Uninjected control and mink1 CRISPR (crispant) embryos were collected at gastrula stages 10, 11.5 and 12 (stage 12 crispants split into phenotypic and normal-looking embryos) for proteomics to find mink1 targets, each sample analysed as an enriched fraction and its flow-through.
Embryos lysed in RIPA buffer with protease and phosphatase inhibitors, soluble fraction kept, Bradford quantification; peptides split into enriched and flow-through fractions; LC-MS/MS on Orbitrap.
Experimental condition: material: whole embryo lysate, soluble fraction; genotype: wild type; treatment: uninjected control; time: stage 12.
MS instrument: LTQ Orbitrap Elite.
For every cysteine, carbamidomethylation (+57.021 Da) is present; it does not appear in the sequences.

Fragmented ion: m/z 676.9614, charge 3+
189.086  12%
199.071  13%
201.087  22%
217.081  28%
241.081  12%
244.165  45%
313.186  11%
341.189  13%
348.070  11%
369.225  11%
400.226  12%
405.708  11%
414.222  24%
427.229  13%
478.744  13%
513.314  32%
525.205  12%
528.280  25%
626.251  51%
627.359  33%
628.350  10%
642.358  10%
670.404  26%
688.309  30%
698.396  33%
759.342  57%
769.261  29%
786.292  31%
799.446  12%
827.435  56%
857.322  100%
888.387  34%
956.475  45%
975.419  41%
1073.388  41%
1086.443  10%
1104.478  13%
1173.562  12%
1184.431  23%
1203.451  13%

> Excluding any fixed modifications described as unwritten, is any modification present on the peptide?
Yes, record phosphorylation on S15.

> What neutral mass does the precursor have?
It comes to 2027.862 Da, via (m/z − 1.00728) × 3.

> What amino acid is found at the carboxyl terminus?
Lysine (K)

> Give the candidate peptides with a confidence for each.
RKVENAEESEACTNS[Phospho]PK
Probability correct: 99%

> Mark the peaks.
189.086 [internal ES-CO] | 199.071 [internal ES-H2O] | 201.087 [internal AE] | 217.081 [internal ES] | 244.165 [y(2)+] | 313.186 [y(3)-H3PO4+] | 341.189 [b(6)-NH3++] | 405.708 [b(7)-NH3++] | 414.222 [b(7)++] | 427.229 [y(4)-H3PO4+] | 478.744 [b(8)++] | 513.314 [b(4)+] | 525.205 [y(4)+] | 528.280 [y(5)-H3PO4+] | 626.251 [y(5)+] | 627.359 [b(5)+] | 670.404 [a(6)+] | 688.309 [y(6)-H3PO4+] | 698.396 [b(6)+] | 759.342 [y(7)-H3PO4+] | 769.261 [y(6)-NH3+] | 786.292 [y(6)+] | 799.446 [a(7)+] | 827.435 [b(7)+] | 857.322 [y(7)+] | 888.387 [y(8)-H3PO4+] | 956.475 [b(8)+] | 975.419 [y(9)-H3PO4+] | 1073.388 [y(9)+] | 1104.478 [y(10)-H3PO4+] | 1184.431 [y(10)-H2O+]

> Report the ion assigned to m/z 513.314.
m/z 513.314 corresponds to b(4)+, i.e. the first 4 residues (RKVE), charge 1+.